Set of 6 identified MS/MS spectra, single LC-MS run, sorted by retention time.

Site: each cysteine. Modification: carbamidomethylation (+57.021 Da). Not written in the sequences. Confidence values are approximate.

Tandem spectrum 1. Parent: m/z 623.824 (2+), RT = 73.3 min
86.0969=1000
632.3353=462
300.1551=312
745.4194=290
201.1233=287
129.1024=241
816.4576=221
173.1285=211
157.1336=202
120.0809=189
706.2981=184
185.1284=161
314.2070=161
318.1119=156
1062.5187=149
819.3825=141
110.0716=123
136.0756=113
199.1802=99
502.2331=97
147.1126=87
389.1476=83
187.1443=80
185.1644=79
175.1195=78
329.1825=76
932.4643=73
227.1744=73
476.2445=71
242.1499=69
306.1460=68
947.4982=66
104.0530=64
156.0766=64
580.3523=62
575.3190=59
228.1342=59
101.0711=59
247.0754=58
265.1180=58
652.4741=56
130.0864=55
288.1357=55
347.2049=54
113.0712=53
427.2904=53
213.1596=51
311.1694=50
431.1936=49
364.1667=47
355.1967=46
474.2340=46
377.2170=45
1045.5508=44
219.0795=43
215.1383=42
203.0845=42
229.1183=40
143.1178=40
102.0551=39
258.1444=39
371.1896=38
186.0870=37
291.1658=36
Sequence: LADMAIGVETAR
Confidence in the match: 99%
Calculated mass: 1245.6387 Da
Share of listed intensity explained: 57%
Order not shown by the fragments: L1-A2, T10-A11
Peak labels:
ion	m/z
L/I immonium	86.0969
E immonium	102.0551
M immonium	104.0530
a2	157.1336
y1	175.1195
b2	185.1284
int. VE-CO	201.1233
int. MA	203.0845
int. DM-CO	219.0795
int. VE	229.1183
int. AIG	242.1499
int. DM	247.0754
b3	300.1551
int. ADM	318.1119
y3	347.2049
int. ADMA	389.1476
b4	431.1936
y4	476.2445
b5	502.2331
y5	575.3190
y6	632.3353
y7	745.4194
y8	816.4576
y9	947.4982
y10	1062.5187

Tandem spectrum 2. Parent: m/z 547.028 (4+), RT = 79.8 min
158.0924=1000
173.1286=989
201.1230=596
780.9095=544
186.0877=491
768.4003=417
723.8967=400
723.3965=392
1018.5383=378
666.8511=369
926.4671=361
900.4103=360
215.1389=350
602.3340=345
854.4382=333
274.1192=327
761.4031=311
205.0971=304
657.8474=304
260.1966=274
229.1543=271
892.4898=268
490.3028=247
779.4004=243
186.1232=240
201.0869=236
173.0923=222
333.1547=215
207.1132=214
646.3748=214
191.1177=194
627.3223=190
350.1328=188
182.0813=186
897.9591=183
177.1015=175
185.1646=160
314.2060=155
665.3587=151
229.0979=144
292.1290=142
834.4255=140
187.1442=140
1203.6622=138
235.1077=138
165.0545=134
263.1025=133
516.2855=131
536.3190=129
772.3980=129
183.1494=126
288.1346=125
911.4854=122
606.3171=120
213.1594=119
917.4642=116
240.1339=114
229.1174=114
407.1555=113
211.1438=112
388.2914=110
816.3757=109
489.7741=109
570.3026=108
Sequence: NAFGSFDLEGKGSIDEEKLK via the M+1 peak
Confidence in the match: 99%
Calculated mass: 2183.0746 Da
Share of listed intensity explained: 46%
Order not shown by the fragments: N1-A2, G10-K11, G12-I14, L19-K20
Peak labels:
ion	m/z
a2	158.0924
b2	186.0877
y2	260.1966
int. FGS-H2O	274.1192
int. FGS	292.1290
b3	333.1547
int. SFD	350.1328
y3	388.2914
int. GSFD	407.1555
y11^2	602.3340
y5	646.3748
y12-H2O^2	657.8474
y12^2	666.8511
y13^2	723.3965
y13^2+i	723.8967
y6	761.4031
y14-NH3^2	772.3980
y14^2	780.9095
y15^2	854.4382
y16^2	897.9591
y17-H2O^2	917.4642
y17^2	926.4671
y9	1018.5383
y11	1203.6622

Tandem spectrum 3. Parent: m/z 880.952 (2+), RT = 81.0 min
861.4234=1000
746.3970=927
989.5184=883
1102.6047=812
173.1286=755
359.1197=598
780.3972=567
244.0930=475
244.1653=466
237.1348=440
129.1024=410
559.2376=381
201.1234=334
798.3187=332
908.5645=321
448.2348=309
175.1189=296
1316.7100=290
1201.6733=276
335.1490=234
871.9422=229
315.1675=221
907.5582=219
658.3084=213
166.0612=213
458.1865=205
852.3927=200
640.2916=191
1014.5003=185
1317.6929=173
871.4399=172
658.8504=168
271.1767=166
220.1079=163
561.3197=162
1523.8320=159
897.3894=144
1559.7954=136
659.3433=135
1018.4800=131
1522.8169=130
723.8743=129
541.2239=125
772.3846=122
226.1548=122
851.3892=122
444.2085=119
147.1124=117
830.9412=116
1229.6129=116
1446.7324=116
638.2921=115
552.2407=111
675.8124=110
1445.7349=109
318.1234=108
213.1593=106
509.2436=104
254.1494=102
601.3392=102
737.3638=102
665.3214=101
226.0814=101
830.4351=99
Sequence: SINEDVLKDGQILCR via the M+1 peak
Confidence in the match: 99%
Calculated mass: 1758.8934 Da
Share of listed intensity explained: 67%
Order not shown by the fragments: S1-I2, G10-Q11
Peak labels:
ion	m/z
a2	173.1286
y1	175.1189
b2	201.1234
int. VL	213.1593
int. NE-H2O	226.0814
int. NE	244.0930
b3	315.1675
y2-NH3	318.1234
y2	335.1490
int. NED	359.1197
b4	444.2085
y3	448.2348
int. NEDV	458.1865
b5-H2O	541.2239
b5	559.2376
y4	561.3197
y10^2	601.3392
b6-H2O	640.2916
b6	658.3084
y11^2	658.8504
y6	746.3970
y13^2	780.3972
y7	861.4234
p-H2O^2	871.4399
p-NH3^2	871.9422
y8	989.5184
b9	1014.5003
y9	1102.6047
y10	1201.6733
y11	1316.7100
y12	1445.7349
y12+i	1446.7324
y13	1559.7954

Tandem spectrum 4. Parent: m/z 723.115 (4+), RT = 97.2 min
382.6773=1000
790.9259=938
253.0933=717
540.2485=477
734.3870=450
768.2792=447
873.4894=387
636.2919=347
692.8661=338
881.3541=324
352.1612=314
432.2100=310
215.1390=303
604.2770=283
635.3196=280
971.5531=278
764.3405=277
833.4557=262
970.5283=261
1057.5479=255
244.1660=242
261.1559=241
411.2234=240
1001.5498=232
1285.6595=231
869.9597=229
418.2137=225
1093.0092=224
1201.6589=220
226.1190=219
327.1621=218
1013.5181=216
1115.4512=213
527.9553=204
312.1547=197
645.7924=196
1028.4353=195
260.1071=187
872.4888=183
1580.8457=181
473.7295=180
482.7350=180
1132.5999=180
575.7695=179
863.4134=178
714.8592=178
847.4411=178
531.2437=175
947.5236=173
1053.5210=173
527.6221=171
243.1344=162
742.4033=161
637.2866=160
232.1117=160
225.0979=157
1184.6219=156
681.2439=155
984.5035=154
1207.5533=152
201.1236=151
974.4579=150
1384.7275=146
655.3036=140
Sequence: DHVFHQVTDAGTPVVDLSHVVTCLNK via the M+1 peak
Confidence in the match: 99%
Calculated mass: 2887.4287 Da
Share of listed intensity explained: 60%
Order not shown by the fragments: D1-H2, F4-H5, D16-L17, S18-H19, T22-L24, N25-K26
Peak labels:
ion	m/z
int. VT	201.1236
a2	225.0979
b2	253.0933
y2	261.1559
b3	352.1612
b6^2	382.6773
int. PVVD	411.2234
b7^2	432.2100
b8-H2O^2	473.7295
b8^2	482.7350
y14^3	527.6221
y14^3+i	527.9553
b9-H2O^2	531.2437
b9^2	540.2485
b10^2	575.7695
b11^2	604.2770
y5	635.3196
b5	636.2919
b12-H2O^2	645.7924
y12^2	692.8661
y6	734.3870
y13^2	742.4033
b6	764.3405
y14^2	790.9259
y7	833.4557
b7	863.4134
y16^2	869.9597
y19^2	1013.5181
y9	1057.5479
b11	1207.5533
y11	1285.6595
y12	1384.7275
y14	1580.8457

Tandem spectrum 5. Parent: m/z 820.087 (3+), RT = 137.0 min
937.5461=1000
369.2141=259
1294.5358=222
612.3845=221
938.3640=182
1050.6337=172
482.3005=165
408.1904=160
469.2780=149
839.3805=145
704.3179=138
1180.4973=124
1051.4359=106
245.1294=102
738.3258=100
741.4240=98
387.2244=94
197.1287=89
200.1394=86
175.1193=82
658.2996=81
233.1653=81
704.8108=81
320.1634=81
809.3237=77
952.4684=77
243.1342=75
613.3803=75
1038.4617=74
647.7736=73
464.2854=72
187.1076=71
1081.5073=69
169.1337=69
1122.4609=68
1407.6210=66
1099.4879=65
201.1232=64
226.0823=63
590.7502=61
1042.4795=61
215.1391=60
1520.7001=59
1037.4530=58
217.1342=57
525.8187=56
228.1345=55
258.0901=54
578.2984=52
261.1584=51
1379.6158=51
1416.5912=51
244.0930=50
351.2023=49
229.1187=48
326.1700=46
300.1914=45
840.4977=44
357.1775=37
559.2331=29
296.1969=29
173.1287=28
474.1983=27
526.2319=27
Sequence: DGRFSMDELENILPVEPNLLR via the M+1 peak
Confidence in the match: 99%
Calculated mass: 2456.2370 Da
Share of listed intensity explained: 59%
Order not shown by the fragments: D1-D7, P17-L20
Peak labels:
ion	m/z
int. PV-CO	169.1337
y1	175.1193
int. PV	197.1287
int. NI-CO	200.1394
int. VE-CO	201.1232
int. EL-CO	215.1391
int. EN-H2O	226.0823
int. NI	228.1345
int. VE	229.1187
int. EL	243.1342
int. EN	244.0930
int. PVE	326.1700
int. LEN	357.1775
y8^2	469.2780
y9^2	525.8187
b9^2	526.2319
b10^2	590.7502
y5	612.3845
b11^2	647.7736
b12^2	704.3179
y6	741.4240
b7	809.3237
y7	840.4977
y8	937.5461
b8	938.3640
y9	1050.6337
b9	1051.4359
b10	1180.4973
b11	1294.5358
b12	1407.6210
b13	1520.7001

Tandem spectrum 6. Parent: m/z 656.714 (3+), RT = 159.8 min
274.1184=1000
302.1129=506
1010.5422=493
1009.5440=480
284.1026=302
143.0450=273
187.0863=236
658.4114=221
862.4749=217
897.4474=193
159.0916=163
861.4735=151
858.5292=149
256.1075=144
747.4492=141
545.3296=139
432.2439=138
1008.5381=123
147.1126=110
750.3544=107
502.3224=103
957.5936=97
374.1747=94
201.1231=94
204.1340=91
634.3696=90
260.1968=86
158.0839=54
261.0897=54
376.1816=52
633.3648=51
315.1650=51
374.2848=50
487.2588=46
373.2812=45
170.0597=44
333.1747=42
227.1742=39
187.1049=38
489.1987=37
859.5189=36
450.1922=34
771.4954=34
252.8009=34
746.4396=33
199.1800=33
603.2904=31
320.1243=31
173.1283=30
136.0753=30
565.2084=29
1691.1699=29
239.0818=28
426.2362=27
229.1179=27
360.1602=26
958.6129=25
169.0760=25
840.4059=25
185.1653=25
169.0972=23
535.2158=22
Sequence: IPSQLWDGIVSIILVEGK via the M+1 peak
Confidence in the match: 98%
Calculated mass: 1966.1139 Da
Share of listed intensity explained: 22%
Order not shown by the fragments: I1-Q4, L5-G8
Peak labels:
ion	m/z
y1	147.1126
y3-H2O^2	158.0839
W immonium	159.0916
y2-NH3	187.1049
y2	204.1340
y3-H2O	315.1650
y3	333.1747
b4	426.2362
y4	432.2439
y5	545.3296
y6	658.4114
y7	771.4954
y8	858.5292
b8	897.4474
y9	957.5936

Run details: The biological source of the sample is Nematostella vectensis. Proteolytic enzyme: trypsin. Peptides were fragmented with HCD and the spectra were recorded on Q Exactive.